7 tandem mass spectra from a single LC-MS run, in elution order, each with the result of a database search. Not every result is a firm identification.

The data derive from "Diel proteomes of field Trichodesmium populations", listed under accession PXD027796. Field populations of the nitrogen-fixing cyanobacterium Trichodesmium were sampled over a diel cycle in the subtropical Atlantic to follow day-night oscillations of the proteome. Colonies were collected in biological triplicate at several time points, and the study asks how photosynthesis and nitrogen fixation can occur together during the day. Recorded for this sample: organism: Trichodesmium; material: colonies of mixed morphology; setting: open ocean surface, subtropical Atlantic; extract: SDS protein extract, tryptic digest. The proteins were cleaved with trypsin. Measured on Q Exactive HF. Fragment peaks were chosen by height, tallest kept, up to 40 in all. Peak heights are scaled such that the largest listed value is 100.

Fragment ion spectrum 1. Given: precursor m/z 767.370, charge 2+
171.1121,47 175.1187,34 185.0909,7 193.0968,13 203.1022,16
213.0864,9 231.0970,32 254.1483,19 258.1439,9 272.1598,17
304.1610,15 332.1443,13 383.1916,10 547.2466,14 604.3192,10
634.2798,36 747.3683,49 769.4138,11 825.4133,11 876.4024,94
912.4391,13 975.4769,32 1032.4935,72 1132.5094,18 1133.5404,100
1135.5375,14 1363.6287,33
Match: no peptide assigned

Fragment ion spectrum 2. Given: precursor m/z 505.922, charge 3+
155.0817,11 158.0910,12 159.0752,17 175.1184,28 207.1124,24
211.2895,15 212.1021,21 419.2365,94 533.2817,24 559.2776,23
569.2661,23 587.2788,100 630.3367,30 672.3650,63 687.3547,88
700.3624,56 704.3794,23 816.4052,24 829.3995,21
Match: not identified

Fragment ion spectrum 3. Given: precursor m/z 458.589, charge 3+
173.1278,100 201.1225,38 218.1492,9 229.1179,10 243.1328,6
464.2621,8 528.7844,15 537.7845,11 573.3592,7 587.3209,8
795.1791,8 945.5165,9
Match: none found

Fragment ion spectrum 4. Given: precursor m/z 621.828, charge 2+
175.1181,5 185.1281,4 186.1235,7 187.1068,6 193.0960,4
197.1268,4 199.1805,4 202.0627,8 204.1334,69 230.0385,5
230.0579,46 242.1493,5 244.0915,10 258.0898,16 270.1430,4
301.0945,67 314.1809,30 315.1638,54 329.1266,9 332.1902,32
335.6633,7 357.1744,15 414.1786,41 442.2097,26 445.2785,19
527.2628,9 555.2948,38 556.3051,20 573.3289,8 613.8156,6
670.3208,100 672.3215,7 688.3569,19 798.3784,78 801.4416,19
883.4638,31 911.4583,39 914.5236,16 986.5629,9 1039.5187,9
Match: MQS(-h2o)LIDQLQGK (fair, 80%)
Fragment matches: 186.1235 y2-18, 187.1068 y2-17, 204.1334 y2, 242.1493 internal QL, 244.0915 internal DQ, 314.1809 y3-18, 315.1638 y3-17, 329.1266 b3, 332.1902 y3, 357.1744 internal IDQ, 442.2097 b4, 445.2785 y4, 555.2948 b5, 556.3051 y10^2, 573.3289 y5, 670.3208 b6, 688.3569 y6, 798.3784 b7, 801.4416 y7, 883.4638 a8, 911.4583 b8, 914.5236 y8, 1039.5187 b9

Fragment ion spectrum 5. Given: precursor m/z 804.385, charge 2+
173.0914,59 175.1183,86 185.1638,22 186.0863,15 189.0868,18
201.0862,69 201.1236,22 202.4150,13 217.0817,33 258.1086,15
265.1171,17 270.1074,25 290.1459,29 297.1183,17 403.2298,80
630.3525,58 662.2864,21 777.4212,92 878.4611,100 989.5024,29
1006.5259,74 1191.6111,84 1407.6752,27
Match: AESEGQQTFNILDR (firm, 99%)
Cleavages seen: 9 of 13 | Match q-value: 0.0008
Fragment matches: 173.0914 a2, 175.1183 y1, 186.0863 internal GQ, 189.0868 internal ES-28, 201.0862 b2, 217.0817 internal ES, 270.1074 b3-18, 290.1459 y2, 403.2298 y3, 630.3525 y5, 777.4212 y6, 878.4611 y7, 989.5024 y8-17, 1006.5259 y8, 1191.6111 y10, 1407.6752 y12

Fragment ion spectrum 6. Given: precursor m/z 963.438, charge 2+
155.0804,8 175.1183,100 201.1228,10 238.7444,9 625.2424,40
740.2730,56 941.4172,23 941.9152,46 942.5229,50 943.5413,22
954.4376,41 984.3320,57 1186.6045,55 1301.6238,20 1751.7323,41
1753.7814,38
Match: TVTGEDDEDLIQQIGDR with a sodium ion in place of a proton (+21.982 Da) (unlocalised) (tentative, 40%)
Fragment matches: 175.1183 y1, 201.1228 b2, 625.2424 b6, 740.2730 b7, 942.5229 y8, 954.4376 precursor-18^2, 984.3320 b9, 1186.6045 y10, 1301.6238 y11, 1751.7323 b16

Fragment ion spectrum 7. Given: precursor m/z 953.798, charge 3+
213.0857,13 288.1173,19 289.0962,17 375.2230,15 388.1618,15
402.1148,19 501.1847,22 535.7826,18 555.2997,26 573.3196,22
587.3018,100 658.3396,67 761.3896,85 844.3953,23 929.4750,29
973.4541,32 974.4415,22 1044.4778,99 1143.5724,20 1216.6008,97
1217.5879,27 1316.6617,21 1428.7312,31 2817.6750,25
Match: not identified